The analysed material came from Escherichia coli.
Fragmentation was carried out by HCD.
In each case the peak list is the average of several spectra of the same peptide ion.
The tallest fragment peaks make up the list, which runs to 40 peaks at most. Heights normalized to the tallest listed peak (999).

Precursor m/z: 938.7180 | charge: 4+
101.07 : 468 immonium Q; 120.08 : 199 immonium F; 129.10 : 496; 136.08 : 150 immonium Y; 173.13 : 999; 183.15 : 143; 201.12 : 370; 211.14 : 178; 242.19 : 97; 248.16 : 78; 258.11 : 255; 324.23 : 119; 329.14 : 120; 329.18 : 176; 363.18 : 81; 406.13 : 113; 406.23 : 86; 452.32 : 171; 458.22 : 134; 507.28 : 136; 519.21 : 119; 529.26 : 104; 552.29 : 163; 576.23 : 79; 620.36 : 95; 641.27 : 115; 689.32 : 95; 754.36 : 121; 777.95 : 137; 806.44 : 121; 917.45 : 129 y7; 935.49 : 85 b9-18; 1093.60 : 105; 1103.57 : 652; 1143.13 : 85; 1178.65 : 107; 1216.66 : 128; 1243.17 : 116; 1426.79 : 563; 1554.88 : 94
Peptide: ASGNIVTFYTGLALFNSANGHLQTEVEPFDVHFR
Confidence: uncertain